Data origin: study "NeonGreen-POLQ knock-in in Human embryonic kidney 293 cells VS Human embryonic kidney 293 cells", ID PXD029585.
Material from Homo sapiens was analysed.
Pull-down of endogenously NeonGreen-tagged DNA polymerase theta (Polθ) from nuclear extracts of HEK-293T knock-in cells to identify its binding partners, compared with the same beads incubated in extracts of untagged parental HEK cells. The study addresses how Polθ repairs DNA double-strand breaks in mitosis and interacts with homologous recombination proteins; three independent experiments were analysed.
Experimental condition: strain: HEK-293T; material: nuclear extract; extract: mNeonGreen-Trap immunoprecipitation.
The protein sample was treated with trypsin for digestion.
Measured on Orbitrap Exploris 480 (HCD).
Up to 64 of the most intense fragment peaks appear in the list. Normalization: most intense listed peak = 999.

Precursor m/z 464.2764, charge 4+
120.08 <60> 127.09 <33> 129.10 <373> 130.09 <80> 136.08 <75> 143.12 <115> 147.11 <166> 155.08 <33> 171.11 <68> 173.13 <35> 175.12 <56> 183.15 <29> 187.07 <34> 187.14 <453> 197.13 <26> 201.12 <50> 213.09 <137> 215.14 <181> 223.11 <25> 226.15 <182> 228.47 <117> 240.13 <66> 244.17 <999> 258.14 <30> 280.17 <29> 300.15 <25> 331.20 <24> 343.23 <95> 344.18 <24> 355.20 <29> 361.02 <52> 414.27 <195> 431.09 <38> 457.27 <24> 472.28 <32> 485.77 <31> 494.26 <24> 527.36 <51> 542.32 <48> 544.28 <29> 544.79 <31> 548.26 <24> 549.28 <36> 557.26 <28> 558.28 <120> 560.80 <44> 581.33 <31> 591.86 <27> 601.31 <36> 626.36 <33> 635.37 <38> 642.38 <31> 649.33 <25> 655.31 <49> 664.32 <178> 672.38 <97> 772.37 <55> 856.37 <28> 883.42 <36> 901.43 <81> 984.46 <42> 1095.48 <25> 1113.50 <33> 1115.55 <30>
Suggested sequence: IGPKKPLPDHVSIVEPK 99%
Monoisotopic mass: 1853.0775 Da | Share of listed intensity explained: 44% | Bonds covered: 8 of 16 | Source protein: Small ribosomal subunit protein uS3 (RPS3, P23396) | Location: 198-214 | Protein's organism: Homo sapiens
Peak assignments:
120.08 <60> [?] 127.09 <33> [?] 129.10 <373> [y1-H2O] 130.09 <80> [y1-NH3] 136.08 <75> [?] 143.12 <115> [a2] 147.11 <166> [y1] 155.08 <33> [?] 171.11 <68> [b2] 173.13 <35> [?] 175.12 <56> [?] 183.15 <29> [?] 187.07 <34> [?] 187.14 <453> [?] 197.13 <26> [?] 201.12 <50> [?] 213.09 <137> [?] 215.14 <181> [?] 223.11 <25> [?] 226.15 <182> [y2-H2O] 228.47 <117> [?] 240.13 <66> [?] 244.17 <999> [y2] 258.14 <30> [?] 280.17 <29> [?] 300.15 <25> [?] 331.20 <24> [?] 343.23 <95> [?] 344.18 <24> [?] 355.20 <29> [y3-H2O] 361.02 <52> [?] 414.27 <195> [?] 431.09 <38> [?] 457.27 <24> [?] 472.28 <32> [y4] 485.77 <31> [?] 494.26 <24> [?] 527.36 <51> [?] 542.32 <48> [b10(2+)] 544.28 <29> [?] 544.79 <31> [?] 548.26 <24> [?] 549.28 <36> [?] 557.26 <28> [?] 558.28 <120> [?] 560.80 <44> [y10(2+)] 581.33 <31> [?] 591.86 <27> [b11(2+)] 601.31 <36> [?] 626.36 <33> [b12-H2O(2+)] 635.37 <38> [b12(2+)] 642.38 <31> [?] 649.33 <25> [internal PDHVSI] 655.31 <49> [?] 664.32 <178> [?] 672.38 <97> [y6] 772.37 <55> [?] 856.37 <28> [?] 883.42 <36> [?] 901.43 <81> [?] 984.46 <42> [?] 1095.48 <25> [?] 1113.50 <33> [?] 1115.55 <30> [?]
Another precursor seems to contribute: TLEKEAKGEEPDIAVPK (4+, m/z 464.25): b2 215.14, y3 343.23, b3 344.18, y4 414.27, y5 527.36, y6 642.38, b10 1115.55